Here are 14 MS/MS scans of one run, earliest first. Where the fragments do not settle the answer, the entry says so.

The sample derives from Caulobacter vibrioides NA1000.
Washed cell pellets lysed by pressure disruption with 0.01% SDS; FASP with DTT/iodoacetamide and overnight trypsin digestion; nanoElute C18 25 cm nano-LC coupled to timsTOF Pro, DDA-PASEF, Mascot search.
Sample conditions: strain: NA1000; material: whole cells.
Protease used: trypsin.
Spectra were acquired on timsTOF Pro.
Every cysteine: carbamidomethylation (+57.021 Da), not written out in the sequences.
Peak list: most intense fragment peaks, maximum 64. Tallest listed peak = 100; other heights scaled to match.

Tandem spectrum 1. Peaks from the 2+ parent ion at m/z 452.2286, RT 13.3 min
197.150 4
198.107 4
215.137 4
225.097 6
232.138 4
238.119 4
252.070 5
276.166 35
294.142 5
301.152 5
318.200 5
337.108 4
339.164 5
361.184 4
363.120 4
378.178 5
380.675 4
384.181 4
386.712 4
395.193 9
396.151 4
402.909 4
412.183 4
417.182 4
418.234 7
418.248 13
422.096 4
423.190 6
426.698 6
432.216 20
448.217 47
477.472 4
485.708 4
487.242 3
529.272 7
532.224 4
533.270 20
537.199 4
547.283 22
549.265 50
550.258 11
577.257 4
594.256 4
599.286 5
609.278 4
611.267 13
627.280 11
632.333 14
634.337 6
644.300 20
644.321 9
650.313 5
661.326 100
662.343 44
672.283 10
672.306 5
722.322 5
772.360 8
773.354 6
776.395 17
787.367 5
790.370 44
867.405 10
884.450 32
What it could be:
1. LEGATAEGR (prob. 99%)
Molecular formula: C36H62N12O15
Precursor error: -3.4 ppm
Share of listed intensity explained: 32%
Source protein: DNA primase (dnaG, A0A0H3CCD7)
Observed mass: 902.443 Da
Residues the ladder does not order: G3-A4, G8-R9
Ion assignments:
| m/z | ion |
|---|---|
| 215.137 | a2 |
| 232.138 | y2 |
| 294.142 | y6-NH3++ |
| 301.152 | int GATA |
| 361.184 | y3 |
| 432.216 | y4 |
| 533.270 | y5 |
| 644.300 | y7-NH3 |
| 661.326 | y7 |
| 772.360 | y8-H2O |
| 773.354 | y8-NH3 |
| 790.370 | y8 |

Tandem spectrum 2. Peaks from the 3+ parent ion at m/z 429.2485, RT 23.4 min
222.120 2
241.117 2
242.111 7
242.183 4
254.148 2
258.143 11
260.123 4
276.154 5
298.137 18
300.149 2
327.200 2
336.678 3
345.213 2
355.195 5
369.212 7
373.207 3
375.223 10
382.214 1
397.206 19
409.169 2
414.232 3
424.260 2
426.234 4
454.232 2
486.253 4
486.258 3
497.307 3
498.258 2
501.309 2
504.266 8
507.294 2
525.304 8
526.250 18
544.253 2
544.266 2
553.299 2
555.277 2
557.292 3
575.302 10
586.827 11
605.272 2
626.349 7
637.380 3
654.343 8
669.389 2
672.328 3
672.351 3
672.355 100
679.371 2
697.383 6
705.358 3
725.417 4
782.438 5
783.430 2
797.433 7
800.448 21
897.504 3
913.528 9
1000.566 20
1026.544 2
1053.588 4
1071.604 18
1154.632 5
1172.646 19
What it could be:
1. ITASLKPAEVEK (prob. 99%)
Molecular formula: C57H100N14O19
Precursor error: -4.1 ppm
Share of listed intensity explained: 77%
Source protein: Large ribosomal subunit protein uL13 (rplM, A0A0H3C7X8)
Observed mass: 1284.724 Da
Residues the ladder does not order: E11-K12
Ion assignments:
| m/z | ion |
|---|---|
| 242.111 | int TAS-H2O |
| 258.143 | y2-H2O |
| 260.123 | int TAS |
| 276.154 | y2 |
| 298.137 | int PAE |
| 336.678 | y6++ |
| 345.213 | a4 |
| 355.195 | b4-H2O |
| 373.207 | b4 |
| 375.223 | y3 |
| 397.206 | int PAEV |
| 426.234 | int KPAE |
| 486.258 | y4-H2O |
| 504.266 | y4 |
| 526.250 | int PAEVE |
| 557.292 | y5-H2O |
| 575.302 | y5 |
| 586.827 | y11++ |
| 654.343 | y6-H2O |
| 672.355 | y6 |
| 782.438 | y7-H2O |
| 783.430 | y7-NH3 |
| 800.448 | y7 |
| 913.528 | y8 |
| 1000.566 | y9 |
| 1053.588 | y10-H2O |
| 1071.604 | y10 |
| 1154.632 | y11-H2O |
| 1172.646 | y11 |

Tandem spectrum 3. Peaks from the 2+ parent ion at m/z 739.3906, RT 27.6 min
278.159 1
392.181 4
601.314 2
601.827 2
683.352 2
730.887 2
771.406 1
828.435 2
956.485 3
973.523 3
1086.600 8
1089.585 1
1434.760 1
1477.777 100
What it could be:
1. LYDIGAGTNEIRR (prob. 90%)
Molecular formula: C63H104N20O21
Precursor error: -1.2 ppm
Share of listed intensity explained: 94%
Source protein: Isovaleryl-CoA dehydrogenase, mitochondrial (CCNA_02254, A0A0H3C9D3)
Observed mass: 1476.767 Da
Residues the ladder does not order: L1-Y2, G5-R13
Ion assignments:
| m/z | ion |
|---|---|
| 392.181 | b3 |
| 601.314 | y11++ |
| 730.887 | p-NH3++ |
| 771.406 | y6-NH3 |
| 828.435 | y7-NH3 |
| 956.485 | y9-NH3 |
| 973.523 | y9 |
| 1086.600 | y10 |
| 1477.777 | p |

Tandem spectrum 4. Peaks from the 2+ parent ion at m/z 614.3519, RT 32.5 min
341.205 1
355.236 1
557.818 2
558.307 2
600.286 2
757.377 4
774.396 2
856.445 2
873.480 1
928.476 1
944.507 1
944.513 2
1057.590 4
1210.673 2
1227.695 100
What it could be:
1. IGLAVGAEWRR (prob. 90%)
Molecular formula: C55H90N18O14
Precursor error: +0.7 ppm
Share of listed intensity explained: 93%
Source protein: TonB-dependent outer membrane receptor ChvT (chvT, A0A0H3CCA6)
Observed mass: 1226.689 Da
Residues the ladder does not order: G6-R11
Ion assignments:
| m/z | ion |
|---|---|
| 355.236 | b4 |
| 557.818 | y10++ |
| 757.377 | y6-NH3 |
| 774.396 | y6 |
| 856.445 | y7-NH3 |
| 873.480 | y7 |
| 944.507 | y8 |
| 1057.590 | y9 |
| 1227.695 | p |

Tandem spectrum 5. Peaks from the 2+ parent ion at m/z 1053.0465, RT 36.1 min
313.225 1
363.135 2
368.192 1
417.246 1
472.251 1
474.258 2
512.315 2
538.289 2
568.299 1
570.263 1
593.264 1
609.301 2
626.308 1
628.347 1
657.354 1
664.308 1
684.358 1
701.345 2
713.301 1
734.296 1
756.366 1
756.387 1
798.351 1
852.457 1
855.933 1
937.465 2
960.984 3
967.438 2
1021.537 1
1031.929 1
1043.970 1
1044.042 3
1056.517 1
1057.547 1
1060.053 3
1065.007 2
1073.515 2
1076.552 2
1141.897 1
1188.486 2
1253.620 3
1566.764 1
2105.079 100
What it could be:
1. ALGVQASGPAPADTLFHPEAR (prob. 90%)
Molecular formula: C93H145N27O29
Precursor error: +3.9 ppm
Share of listed intensity explained: 70%
Source protein: 4-hydroxythreonine-4-phosphate dehydrogenase (pdxA, Q9A7N4)
Observed mass: 2104.078 Da
Residues the ladder does not order: A1-L2, G3-G8, P9-A10, P11-L15, P18-R21
Ion assignments:
| m/z | ion |
|---|---|
| 472.251 | y4 |
| 609.301 | y5 |
| 684.358 | b8 |
| 756.387 | y6 |
| 852.457 | b10 |
| 960.984 | y19++ |
| 1044.042 | p-H2O++ |
| 1253.620 | y11 |
| 2105.079 | p |

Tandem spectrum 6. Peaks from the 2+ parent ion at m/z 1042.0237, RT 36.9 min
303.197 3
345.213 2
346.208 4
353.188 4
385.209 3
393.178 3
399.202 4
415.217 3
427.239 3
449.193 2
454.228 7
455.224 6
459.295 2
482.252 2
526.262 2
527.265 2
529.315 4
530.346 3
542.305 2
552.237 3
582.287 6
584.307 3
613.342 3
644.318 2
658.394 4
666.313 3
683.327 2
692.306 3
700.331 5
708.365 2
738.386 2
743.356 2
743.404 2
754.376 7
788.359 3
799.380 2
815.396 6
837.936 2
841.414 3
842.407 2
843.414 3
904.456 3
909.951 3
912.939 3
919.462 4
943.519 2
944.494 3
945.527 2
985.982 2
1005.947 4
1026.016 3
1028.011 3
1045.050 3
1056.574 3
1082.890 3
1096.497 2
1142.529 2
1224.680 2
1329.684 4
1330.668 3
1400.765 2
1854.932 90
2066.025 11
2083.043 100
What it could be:
1. LDPGAQTASWNGQVEALTPK (prob. 90%)
Molecular formula: C91H143N25O31
Precursor error: -2.6 ppm
Share of listed intensity explained: 62%
Source protein: Two-component response regulator (CCNA_03434, A0A0H3CD95)
Observed mass: 2082.033 Da
Residues the ladder does not order: L1-D2, P3-A5, N11-L17, T18-K20
Ion assignments:
| m/z | ion |
|---|---|
| 345.213 | y3 |
| 415.217 | int EALT |
| 454.228 | b5 |
| 455.224 | int PGAQT |
| 526.262 | int PGAQTA |
| 582.287 | b6 |
| 666.313 | b7-NH3 |
| 683.327 | b7 |
| 754.376 | b8 |
| 841.414 | b9 |
| 842.407 | y16-NH3++ |
| 919.462 | y18-NH3++ |
| 1056.574 | y10 |
| 1329.684 | y12 |
| 1854.932 | y18 |
| 2083.043 | p |

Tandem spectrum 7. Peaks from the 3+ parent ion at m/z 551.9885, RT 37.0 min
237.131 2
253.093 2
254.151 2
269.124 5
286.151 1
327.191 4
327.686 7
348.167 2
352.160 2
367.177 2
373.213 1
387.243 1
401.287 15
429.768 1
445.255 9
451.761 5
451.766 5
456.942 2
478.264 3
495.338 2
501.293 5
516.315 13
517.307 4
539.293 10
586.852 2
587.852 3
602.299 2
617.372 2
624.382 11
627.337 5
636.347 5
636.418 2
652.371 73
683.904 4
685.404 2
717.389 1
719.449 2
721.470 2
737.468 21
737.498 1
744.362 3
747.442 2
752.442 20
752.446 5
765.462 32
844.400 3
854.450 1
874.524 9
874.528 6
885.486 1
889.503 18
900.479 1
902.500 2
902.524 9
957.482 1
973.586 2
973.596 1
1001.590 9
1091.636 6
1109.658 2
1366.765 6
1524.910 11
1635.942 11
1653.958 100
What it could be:
1. ERPVGILHVHDLLR (prob. 99%)
Molecular formula: C74H124N24O19
Precursor error: -2.3 ppm
Share of listed intensity explained: 81%
Source protein: Arabinose-5-phosphate isomerase (CCNA_02346, A0A0H3CA79)
Observed mass: 1652.944 Da
Residues the ladder does not order: P3-V4, L13-R14
Ion assignments:
| m/z | ion |
|---|---|
| 253.093 | int HD |
| 254.151 | int PVG |
| 269.124 | b2-NH3 |
| 286.151 | b2 |
| 327.191 | y5++ |
| 352.160 | int VHD |
| 401.287 | y3 |
| 445.255 | y7++ |
| 451.766 | b8++ |
| 456.942 | y12+++ |
| 501.293 | b9++ |
| 516.315 | y4 |
| 539.293 | b5 |
| 586.852 | y10++ |
| 624.382 | a6 |
| 627.337 | b11++ |
| 636.347 | y5-NH3 |
| 652.371 | b6 |
| 737.468 | a7 |
| 747.442 | b7-H2O |
| 752.442 | y6 |
| 765.462 | b7 |
| 874.528 | a8 |
| 885.486 | b8-NH3 |
| 889.503 | y7 |
| 902.524 | b8 |
| 973.596 | a9 |
| 1001.590 | b9 |
| 1366.765 | b12 |
| 1524.910 | y13 |
| 1653.958 | p |

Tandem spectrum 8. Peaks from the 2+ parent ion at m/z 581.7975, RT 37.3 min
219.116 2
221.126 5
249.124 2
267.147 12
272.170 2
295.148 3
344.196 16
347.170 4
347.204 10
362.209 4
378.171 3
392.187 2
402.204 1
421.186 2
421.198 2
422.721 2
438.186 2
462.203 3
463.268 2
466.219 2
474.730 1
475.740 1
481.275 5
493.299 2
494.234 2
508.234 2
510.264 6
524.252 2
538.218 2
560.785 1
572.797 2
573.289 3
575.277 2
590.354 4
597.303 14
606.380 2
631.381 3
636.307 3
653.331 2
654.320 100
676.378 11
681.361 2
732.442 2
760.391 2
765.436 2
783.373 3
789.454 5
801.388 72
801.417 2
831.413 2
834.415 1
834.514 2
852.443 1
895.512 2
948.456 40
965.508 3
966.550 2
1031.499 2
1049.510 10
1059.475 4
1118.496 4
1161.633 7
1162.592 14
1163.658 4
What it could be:
1. LTFFGSYTAR (prob. 99%)
Molecular formula: C55H79N13O15
Precursor error: -1.2 ppm
Share of listed intensity explained: 71%
Source protein: TonB-dependent outer membrane receptor (CCNA_01034, A0A0H3C8G9)
Observed mass: 1161.580 Da
Residues the ladder does not order: T8-R10
Ion assignments:
| m/z | ion |
|---|---|
| 249.124 | int TF |
| 344.196 | b3-H2O |
| 347.204 | y3 |
| 362.209 | b3 |
| 392.187 | y7-H2O++ |
| 466.219 | y8-NH3++ |
| 474.730 | y8++ |
| 510.264 | y4 |
| 572.797 | p-H2O++ |
| 573.289 | p-NH3++ |
| 597.303 | y5 |
| 636.307 | y6-H2O |
| 653.331 | b6 |
| 654.320 | y6 |
| 783.373 | y7-H2O |
| 801.388 | y7 |
| 948.456 | y8 |
| 1031.499 | y9-H2O |
| 1049.510 | y9 |
| 1162.592 | p |

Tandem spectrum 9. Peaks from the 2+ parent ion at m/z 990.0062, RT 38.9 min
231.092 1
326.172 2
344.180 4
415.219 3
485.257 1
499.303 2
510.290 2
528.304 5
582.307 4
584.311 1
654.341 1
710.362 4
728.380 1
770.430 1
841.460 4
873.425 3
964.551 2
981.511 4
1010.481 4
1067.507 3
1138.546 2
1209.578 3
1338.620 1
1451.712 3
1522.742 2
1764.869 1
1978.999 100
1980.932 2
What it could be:
1. LTELALEAAGHYGAPYFR (prob. 99%)
Molecular formula: C92H135N23O26
Precursor error: +1.5 ppm
Share of listed intensity explained: 92%
Source protein: Acyl-CoA dehydrogenase (CCNA_01368, A0A0H3C7R5)
Observed mass: 1977.998 Da
Residues the ladder does not order: L1-T2, G13-A14, Y16-R18
Ion assignments:
| m/z | ion |
|---|---|
| 326.172 | b3-H2O |
| 344.180 | b3 |
| 415.219 | int TELA |
| 485.257 | y3 |
| 510.290 | b5-H2O |
| 528.304 | b5 |
| 582.307 | y4 |
| 710.362 | y6 |
| 770.430 | b7 |
| 841.460 | b8 |
| 873.425 | y7 |
| 1010.481 | y8 |
| 1067.507 | y9 |
| 1138.546 | y10 |
| 1209.578 | y11 |
| 1338.620 | y12 |
| 1451.712 | y13 |
| 1522.742 | y14 |
| 1764.869 | y16 |
| 1978.999 | p |

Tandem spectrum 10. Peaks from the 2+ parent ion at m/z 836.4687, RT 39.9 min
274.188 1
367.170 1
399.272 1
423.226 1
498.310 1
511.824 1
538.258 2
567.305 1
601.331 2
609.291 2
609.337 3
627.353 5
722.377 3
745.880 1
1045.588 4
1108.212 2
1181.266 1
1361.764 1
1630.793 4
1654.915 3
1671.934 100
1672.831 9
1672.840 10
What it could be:
1. KGQLAEPILLADEFK (prob. 90%)
Molecular formula: C77H126N18O23
Precursor error: -0.9 ppm
Share of listed intensity explained: 77%
Source protein: Replicative DNA helicase (CCNA_01737, A0A0H3C7A8)
Observed mass: 1670.923 Da
Residues the ladder does not order: K1-A5, P7-L9, E13-K15
Ion assignments:
| m/z | ion |
|---|---|
| 423.226 | y3 |
| 498.310 | b5 |
| 538.258 | y4 |
| 609.291 | y5 |
| 609.337 | b6-H2O |
| 627.353 | b6 |
| 722.377 | y6 |
| 1045.588 | y9 |
| 1361.764 | b13-NH3 |
| 1671.934 | p |

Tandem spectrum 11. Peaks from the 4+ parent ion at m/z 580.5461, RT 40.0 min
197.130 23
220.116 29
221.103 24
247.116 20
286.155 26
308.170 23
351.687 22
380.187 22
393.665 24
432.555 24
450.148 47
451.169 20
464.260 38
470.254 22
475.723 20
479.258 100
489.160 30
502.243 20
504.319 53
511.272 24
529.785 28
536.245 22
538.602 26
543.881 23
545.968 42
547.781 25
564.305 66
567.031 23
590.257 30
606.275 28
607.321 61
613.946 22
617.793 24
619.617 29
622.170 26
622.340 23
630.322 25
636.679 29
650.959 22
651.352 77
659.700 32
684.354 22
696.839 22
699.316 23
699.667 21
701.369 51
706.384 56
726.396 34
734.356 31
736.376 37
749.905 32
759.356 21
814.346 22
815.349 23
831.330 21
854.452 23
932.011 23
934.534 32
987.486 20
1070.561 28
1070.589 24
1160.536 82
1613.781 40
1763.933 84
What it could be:
1. HIEVQVFGDSHGNVVHLFER (prob. 90%)
Molecular formula: C104H155N31O30
Precursor error: -0.1 ppm
Share of listed intensity explained: 26%
Source protein: Methylcrotonyl-CoA carboxylase biotin-containing subunit (CCNA_02250, A0A0H3C9X8)
Observed mass: 2318.155 Da
Residues the ladder does not order: H1-E3, F7-H11, G12-V15, L17-R20
Ion assignments:
| m/z | ion |
|---|---|
| 286.155 | y2-H2O |
| 380.187 | b3 |
| 470.254 | int IEVQ |
| 479.258 | b4 |
| 538.602 | y14+++ |
| 564.305 | y4 |
| 607.321 | b5 |
| 684.354 | y5-NH3 |
| 696.839 | y12-NH3++ |
| 701.369 | y5 |
| 706.384 | b6 |
| 1070.561 | y9 |
| 1613.781 | y14 |

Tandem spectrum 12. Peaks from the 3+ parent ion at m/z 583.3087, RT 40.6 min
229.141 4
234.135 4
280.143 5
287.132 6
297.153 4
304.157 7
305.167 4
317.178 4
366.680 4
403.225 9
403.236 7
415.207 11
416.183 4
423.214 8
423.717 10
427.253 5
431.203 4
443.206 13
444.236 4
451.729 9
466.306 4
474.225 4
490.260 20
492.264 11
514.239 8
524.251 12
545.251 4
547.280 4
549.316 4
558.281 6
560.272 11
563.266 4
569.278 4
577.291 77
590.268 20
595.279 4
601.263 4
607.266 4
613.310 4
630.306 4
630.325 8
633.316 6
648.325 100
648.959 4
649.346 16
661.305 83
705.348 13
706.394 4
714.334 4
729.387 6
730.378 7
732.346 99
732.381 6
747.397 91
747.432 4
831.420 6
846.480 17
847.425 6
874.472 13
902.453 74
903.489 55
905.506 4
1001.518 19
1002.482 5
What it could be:
1. HAAYFAALGVVASSVER (prob. 99%)
Molecular formula: C79H122N22O23
Precursor error: -0.6 ppm
Share of listed intensity explained: 80%
Source protein: Adenylosuccinate lyase (CCNA_02572, A0A0H3CCG5)
Observed mass: 1746.904 Da
Residues the ladder does not order: H1-A3, E16-R17
Ion assignments:
| m/z | ion |
|---|---|
| 280.143 | b3 |
| 287.132 | y2-NH3 |
| 304.157 | y2 |
| 366.680 | b7++ |
| 403.225 | y3 |
| 403.236 | int FAAL |
| 415.207 | a4 |
| 423.214 | b8++ |
| 443.206 | b4 |
| 451.729 | b9++ |
| 490.260 | y4 |
| 492.264 | b10-H2O++ |
| 560.272 | y5-NH3 |
| 577.291 | y5 |
| 590.268 | b5 |
| 630.325 | y6-H2O |
| 633.316 | a6 |
| 648.325 | y6 |
| 661.305 | b6 |
| 714.334 | b7-H2O |
| 729.387 | y7-H2O |
| 730.378 | y7-NH3 |
| 732.346 | b7 |
| 747.397 | y7 |
| 846.480 | y8 |
| 902.453 | b9 |
| 903.489 | y9 |
| 1001.518 | b10 |

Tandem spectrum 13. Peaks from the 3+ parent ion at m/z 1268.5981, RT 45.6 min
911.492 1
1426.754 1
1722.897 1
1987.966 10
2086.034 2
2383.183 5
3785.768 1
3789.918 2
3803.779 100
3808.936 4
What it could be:
1. GDIDGGNPTGPGFIPFQSDTQDGIKDLDQWTQEVR (prob. 60%)
2. other (prob. 40%)
Observed mass: 3802.772 Da
Ion assignments:
| m/z | ion |
|---|---|
| 3803.779 | p |

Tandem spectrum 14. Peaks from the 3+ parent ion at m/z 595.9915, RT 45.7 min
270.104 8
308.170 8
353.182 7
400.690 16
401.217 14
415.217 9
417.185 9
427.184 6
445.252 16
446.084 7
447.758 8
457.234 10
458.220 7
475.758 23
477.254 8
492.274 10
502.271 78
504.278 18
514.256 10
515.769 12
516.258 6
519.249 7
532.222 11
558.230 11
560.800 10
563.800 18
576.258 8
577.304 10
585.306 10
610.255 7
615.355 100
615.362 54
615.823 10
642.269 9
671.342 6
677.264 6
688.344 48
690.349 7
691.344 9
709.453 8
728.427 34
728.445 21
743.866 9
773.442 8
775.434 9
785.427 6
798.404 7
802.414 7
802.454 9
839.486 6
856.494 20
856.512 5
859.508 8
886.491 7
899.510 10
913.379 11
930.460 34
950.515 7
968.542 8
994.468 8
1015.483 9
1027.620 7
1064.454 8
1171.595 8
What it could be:
1. GREMTILEQLLGNVGR (prob. 90%)
Molecular formula: C75H132N24O24S
Precursor error: -2.3 ppm
Share of listed intensity explained: 42%
Source protein: Beta-barrel assembly machine (BAM) protein BamE (bamE, A0A0H3C826)
Observed mass: 1784.953 Da
Residues the ladder does not order: G1-I6, N13-R16
Ion assignments:
| m/z | ion |
|---|---|
| 401.217 | b7++ |
| 445.252 | y4 |
| 457.234 | b8-NH3++ |
| 502.271 | y5 |
| 558.230 | b5-NH3 |
| 577.304 | b10-H2O++ |
| 615.355 | y6 |
| 688.344 | b6 |
| 728.445 | y7 |
| 839.486 | y8-NH3 |
| 856.494 | y8 |
| 930.460 | b8 |
| 1171.595 | b10 |